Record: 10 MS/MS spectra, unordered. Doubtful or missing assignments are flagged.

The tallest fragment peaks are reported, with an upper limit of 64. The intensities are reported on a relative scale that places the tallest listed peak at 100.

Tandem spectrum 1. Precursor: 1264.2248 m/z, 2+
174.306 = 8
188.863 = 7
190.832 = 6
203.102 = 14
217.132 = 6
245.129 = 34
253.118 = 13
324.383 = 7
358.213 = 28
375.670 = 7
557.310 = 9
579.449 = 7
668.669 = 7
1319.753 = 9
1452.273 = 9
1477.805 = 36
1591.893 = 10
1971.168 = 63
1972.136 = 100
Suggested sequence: AQPFIPIGILGTTAAIVWGVIAYR 60%
Observed mass: 2526.435 Da
Ions assigned:
  1319.753 y12
  1477.805 y14
  1971.168 y19
  557.310 b5
  358.213 internal-PFI

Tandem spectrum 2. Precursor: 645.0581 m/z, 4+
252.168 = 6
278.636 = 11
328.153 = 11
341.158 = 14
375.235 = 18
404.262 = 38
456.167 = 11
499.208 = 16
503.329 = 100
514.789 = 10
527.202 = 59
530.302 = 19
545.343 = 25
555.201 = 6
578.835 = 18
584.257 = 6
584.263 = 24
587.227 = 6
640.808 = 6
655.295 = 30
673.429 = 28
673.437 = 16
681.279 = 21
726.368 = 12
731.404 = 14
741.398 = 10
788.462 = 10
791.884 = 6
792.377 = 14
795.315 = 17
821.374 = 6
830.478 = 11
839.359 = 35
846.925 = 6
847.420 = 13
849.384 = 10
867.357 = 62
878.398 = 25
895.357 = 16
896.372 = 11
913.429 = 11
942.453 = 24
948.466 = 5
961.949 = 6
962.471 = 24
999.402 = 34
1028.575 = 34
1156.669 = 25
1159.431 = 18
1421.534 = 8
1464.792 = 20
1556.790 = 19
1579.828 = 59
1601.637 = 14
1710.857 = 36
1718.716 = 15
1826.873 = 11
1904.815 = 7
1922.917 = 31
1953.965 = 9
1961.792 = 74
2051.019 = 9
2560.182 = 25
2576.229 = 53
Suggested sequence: C(+57.02)GTHAPGWMDGNHPTVADGIVTRK 99%
Formula: C109H169N35O34S2; Taxon: Nematostella vectensis; Observed mass: 2576.203 Da
Ions assigned:
  404.262 y3
  503.329 y4
  252.168 y4++
  673.437 y6
  788.462 y7
  1156.669 y11
  578.835 y11++
  1464.792 y14
  1579.828 y15
  1710.857 y16
  1953.965 y18
  2051.019 y19
  456.167 b4
  527.202 b5
  681.279 b7
  867.357 b8
  1421.534 b13
  1718.716 b16
  1961.792 b19
  846.925 y16-H2O++
  847.420 y16-NH3++
  1601.637 b15-H2O
  499.208 a5
  839.359 a8
  640.808 parent-NH3++++
  341.158 internal-PGW
  587.227 internal-PGWMD

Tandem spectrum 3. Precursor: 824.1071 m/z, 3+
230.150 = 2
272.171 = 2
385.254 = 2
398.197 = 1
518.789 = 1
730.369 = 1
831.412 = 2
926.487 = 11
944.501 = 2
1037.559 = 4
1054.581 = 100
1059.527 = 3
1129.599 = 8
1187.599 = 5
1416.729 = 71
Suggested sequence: FIDNSRKPDPFVKLYIMMGAK 60%
Observed mass: 2469.299 Da
Ions assigned:
  926.487 y8
  1054.581 y9
  1416.729 b12
  1037.559 y9-NH3

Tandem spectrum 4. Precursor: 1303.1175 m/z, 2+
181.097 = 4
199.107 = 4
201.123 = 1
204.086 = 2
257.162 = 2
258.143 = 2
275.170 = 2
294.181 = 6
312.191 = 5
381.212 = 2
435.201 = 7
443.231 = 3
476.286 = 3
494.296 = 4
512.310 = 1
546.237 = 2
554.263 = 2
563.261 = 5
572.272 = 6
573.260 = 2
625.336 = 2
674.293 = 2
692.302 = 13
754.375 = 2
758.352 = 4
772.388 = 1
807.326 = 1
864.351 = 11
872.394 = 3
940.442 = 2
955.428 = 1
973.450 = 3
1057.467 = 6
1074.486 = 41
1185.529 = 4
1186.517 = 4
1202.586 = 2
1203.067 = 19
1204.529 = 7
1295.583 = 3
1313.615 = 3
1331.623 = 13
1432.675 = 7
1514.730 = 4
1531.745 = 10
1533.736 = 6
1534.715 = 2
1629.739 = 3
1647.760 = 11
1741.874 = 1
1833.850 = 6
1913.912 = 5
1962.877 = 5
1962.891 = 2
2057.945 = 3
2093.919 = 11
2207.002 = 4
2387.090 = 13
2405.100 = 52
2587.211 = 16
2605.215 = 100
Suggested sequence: SIPTLMEWNTTKEPLGDEQC(+57.02)QK 99%
Formula: C111H177N29O39S2; Taxon: Nematostella vectensis; Observed mass: 2604.220 Da
Ions assigned:
  275.170 y2
  435.201 y3
  563.261 y4
  692.302 y5
  807.326 y6
  864.351 y7
  1074.486 y9
  1331.623 y11
  1432.675 y12
  1533.736 y13
  1647.760 y14
  1833.850 y15
  1962.891 y16
  2093.919 y17
  2207.002 y18
  2405.100 y20
  1203.067 y20++
  201.123 b2
  512.310 b5
  772.388 b7
  1531.745 b13
  1741.874 b15
  1913.912 b17
  257.162 y2-H2O
  258.143 y2-NH3
  546.237 y4-NH3
  674.293 y5-H2O
  1057.467 y9-NH3
  1185.529 y10-H2O
  1186.517 y10-NH3
  1313.615 y11-H2O
  758.352 y13-H2O++
  1629.739 y14-H2O
  2387.090 y20-H2O
  381.212 b4-H2O
  494.296 b5-H2O
  625.336 b6-H2O
  754.375 b7-H2O
  1514.730 b13-NH3
  2605.215 parent
  181.097 internal-PT-H2O
  199.107 internal-PT
  294.181 internal-IPT-H2O
  312.191 internal-IPT
  443.231 internal-PTLM
  572.272 internal-PTLME

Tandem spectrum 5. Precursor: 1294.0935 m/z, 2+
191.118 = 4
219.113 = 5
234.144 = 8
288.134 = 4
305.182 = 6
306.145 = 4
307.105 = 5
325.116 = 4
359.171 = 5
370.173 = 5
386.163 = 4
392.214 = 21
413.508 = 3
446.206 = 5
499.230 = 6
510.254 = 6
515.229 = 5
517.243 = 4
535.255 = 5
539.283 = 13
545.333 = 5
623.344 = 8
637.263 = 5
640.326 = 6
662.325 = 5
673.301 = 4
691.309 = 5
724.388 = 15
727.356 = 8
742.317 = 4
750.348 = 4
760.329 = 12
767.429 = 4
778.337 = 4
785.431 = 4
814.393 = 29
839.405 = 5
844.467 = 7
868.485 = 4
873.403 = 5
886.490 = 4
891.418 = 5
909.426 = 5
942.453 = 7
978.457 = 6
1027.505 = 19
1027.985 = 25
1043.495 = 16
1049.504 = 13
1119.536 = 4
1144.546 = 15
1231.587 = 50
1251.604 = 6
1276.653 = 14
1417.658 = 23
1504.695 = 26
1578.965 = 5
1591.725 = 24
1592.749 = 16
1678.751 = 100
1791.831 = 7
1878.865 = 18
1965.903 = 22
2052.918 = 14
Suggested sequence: AFSASASSSISSSWSTTQSSTFSASK 99%
Formula: C109H167N29O44; Observed mass: 2586.172 Da
Ions assigned:
  234.144 y2
  305.182 y3
  392.214 y4
  539.283 y5
  640.326 y6
  727.356 y7
  814.393 y8
  942.453 y9
  1043.495 y10
  1144.546 y11
  1231.587 y12
  1417.658 y13
  1504.695 y14
  1591.725 y15
  1678.751 y16
  1791.831 y17
  1878.865 y18
  1965.903 y19
  2052.918 y20
  219.113 b2
  306.145 b3
  535.255 b6
  909.426 b10
  288.134 b3-H2O
  359.171 b4-H2O
  446.206 b5-H2O
  517.243 b6-H2O
  691.309 b8-H2O
  778.337 b9-H2O
  891.418 b10-H2O
  978.457 b11-H2O
  191.118 a2

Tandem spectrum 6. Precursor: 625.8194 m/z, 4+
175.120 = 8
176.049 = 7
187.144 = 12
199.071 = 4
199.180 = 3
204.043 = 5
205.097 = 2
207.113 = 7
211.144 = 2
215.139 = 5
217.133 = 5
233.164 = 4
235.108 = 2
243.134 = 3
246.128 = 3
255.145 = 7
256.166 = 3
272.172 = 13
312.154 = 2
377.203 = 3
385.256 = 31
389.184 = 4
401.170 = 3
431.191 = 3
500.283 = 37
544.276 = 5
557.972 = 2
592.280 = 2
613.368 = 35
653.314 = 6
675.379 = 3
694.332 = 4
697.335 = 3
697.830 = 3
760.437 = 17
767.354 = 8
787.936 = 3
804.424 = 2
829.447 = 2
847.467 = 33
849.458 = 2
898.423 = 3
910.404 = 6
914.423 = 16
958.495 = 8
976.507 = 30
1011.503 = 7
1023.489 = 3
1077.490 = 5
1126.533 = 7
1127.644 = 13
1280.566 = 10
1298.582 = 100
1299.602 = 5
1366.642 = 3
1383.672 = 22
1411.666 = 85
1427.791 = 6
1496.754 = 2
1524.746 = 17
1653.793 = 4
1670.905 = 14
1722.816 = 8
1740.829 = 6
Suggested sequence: KMEPAHGFIDGDLIESFLDLPR 99%
Formula: C113H174N28O34S; Observed mass: 2499.248 Da
Ions assigned:
  175.120 y1
  272.172 y2
  385.256 y3
  500.283 y4
  613.368 y5
  760.437 y6
  847.467 y7
  976.507 y8
  389.184 b3
  694.332 b6
  898.423 b8
  1011.503 b9
  1126.533 b10
  592.280 b11++
  1298.582 b12
  1411.666 b13
  1524.746 b14
  1653.793 b15
  1740.829 b16
  255.145 y2-NH3
  829.447 y7-H2O
  958.495 y8-H2O
  235.108 b4-NH3++
  1280.566 b12-H2O
  697.335 b13-H2O++
  697.830 b13-NH3++
  1722.816 b16-H2O
  1383.672 a13
  1496.754 a14
  205.097 internal-GF
  211.144 internal-LP
  215.139 internal-IE-CO
  243.134 internal-IE

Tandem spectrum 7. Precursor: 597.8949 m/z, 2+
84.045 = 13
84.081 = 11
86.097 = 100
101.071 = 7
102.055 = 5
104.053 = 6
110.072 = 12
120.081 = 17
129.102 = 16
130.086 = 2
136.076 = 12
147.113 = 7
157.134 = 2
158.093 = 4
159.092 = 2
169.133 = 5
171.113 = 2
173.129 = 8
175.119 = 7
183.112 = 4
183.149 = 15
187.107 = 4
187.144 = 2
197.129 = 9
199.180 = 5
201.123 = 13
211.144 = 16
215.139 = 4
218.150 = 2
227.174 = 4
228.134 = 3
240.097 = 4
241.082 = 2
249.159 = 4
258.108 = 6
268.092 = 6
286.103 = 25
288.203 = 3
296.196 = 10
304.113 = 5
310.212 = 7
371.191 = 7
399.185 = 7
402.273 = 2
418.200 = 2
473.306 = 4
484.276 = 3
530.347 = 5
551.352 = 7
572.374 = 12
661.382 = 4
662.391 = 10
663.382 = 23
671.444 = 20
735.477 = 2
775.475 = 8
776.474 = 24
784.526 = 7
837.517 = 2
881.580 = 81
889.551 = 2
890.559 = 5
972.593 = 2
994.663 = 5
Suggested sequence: LSLPLVVAALAK 99%
Formula: C57H103N13O14; Taxon: Nematostella vectensis; Observed mass: 1193.775 Da
Ions assigned:
  147.113 y1
  218.150 y2
  402.273 y4
  473.306 y5
  572.374 y6
  671.444 y7
  784.526 y8
  881.580 y9
  994.663 y10
  201.123 b2
  129.102 y1-H2O
  130.086 y1-NH3
  183.112 b2-H2O
  296.196 b3-H2O
  173.129 a2
  171.113 internal-VA
  183.149 internal-LP-CO
  211.144 internal-LP
  310.212 internal-PLV
  551.352 internal-PLVVAA
  84.081 imm. K-NH3
  86.097 imm. L/I

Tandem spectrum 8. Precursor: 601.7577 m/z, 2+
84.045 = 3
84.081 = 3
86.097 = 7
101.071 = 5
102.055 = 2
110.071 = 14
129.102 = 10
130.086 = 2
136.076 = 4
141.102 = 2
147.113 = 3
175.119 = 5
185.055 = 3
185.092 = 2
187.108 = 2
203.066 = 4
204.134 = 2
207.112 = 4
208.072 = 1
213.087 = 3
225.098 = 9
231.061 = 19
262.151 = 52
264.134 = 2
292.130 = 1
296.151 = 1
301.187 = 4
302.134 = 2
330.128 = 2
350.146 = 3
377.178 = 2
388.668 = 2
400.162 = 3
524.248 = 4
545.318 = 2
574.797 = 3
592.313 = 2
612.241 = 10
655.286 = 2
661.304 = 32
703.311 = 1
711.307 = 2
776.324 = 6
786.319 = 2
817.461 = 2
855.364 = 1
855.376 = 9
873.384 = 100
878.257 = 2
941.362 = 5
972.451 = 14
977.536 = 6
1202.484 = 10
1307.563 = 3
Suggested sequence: DDVPDHFDSR 99%
Formula: C50H71N15O20; Taxon: Nematostella vectensis; Observed mass: 1201.501 Da
Ions assigned:
  175.119 y1
  262.151 y2
  377.178 y3
  524.248 y4
  661.304 y5
  776.324 y6
  388.668 y6++
  873.384 y7
  972.451 y8
  231.061 b2
  330.128 b3
  941.362 b8
  855.376 y7-H2O
  203.066 a2
  302.134 a3
  185.092 internal-PD-CO
  213.087 internal-PD
  350.146 internal-PDH
  400.162 internal-DHF
  612.241 internal-PDHFD
  110.071 imm. H

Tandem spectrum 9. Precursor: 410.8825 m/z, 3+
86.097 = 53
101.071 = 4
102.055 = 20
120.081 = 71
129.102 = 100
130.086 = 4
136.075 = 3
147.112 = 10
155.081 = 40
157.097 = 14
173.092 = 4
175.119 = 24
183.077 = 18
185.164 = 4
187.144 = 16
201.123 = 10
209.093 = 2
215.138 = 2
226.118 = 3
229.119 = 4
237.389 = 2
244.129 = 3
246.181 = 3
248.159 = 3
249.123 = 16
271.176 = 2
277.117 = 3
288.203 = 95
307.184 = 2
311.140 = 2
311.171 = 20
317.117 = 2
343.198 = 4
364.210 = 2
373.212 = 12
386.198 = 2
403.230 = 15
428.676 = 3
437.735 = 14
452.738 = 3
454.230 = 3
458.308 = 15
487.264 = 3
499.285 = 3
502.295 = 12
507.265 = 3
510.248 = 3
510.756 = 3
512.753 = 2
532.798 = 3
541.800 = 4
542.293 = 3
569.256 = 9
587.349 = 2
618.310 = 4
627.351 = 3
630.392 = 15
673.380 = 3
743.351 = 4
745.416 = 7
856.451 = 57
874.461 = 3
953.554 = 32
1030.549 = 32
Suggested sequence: EAGVEDKVDLR 99%
Formula: C51H87N15O20; Taxon: Nematostella vectensis; Observed mass: 1229.626 Da
Ions assigned:
  175.119 y1
  288.203 y2
  403.230 y3
  502.295 y4
  630.392 y5
  745.416 y6
  373.212 y6++
  874.461 y7
  437.735 y7++
  487.264 y8++
  1030.549 y9
  271.176 y2-NH3
  307.184 y5-NH3++
  364.210 y6-H2O++
  856.451 y7-H2O
  507.265 y9-NH3++
  542.293 y10-H2O++
  183.077 b2-H2O
  102.055 a1
  173.092 a2
  129.102 internal-GV-CO
  157.097 internal-GV
  201.123 internal-VE-CO
  229.119 internal-VE
  244.129 internal-DK
  343.198 internal-DKV
  86.097 imm. L/I

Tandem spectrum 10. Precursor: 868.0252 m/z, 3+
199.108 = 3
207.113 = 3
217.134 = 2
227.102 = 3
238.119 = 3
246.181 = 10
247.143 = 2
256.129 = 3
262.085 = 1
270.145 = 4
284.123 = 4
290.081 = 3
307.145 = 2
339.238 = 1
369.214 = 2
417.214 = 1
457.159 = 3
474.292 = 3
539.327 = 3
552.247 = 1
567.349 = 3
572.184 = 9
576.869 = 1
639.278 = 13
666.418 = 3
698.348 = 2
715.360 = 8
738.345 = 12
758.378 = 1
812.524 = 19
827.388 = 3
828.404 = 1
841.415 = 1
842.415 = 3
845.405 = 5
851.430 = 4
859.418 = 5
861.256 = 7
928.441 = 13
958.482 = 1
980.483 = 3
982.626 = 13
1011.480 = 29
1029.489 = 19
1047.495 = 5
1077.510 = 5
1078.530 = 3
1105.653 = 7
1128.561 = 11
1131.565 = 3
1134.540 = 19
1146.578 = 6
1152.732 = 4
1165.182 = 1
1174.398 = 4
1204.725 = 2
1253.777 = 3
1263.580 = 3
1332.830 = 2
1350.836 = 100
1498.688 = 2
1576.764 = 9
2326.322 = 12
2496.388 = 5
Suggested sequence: C(+57.02)EPDEDDPFSFEGPEIVSTSGC(+57.02)K 99%
Formula: C109H160N26O44S2; Observed mass: 2601.054 Da
Ions assigned:
  307.145 y2
  552.247 y5
  639.278 y6
  738.345 y7
  851.430 y8
  980.483 y9
  1077.510 y10
  1134.540 y11
  1263.580 y12
  290.081 b2
  861.256 b7
  417.214 y8-H2O++
  1174.398 b10-H2O
  262.085 a2

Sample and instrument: Organism(s): Nematostella vectensis. Proteolysis was carried out with trypsin. Acquired on Q Exactive. Note that fragments of known charge are reported as if singly charged.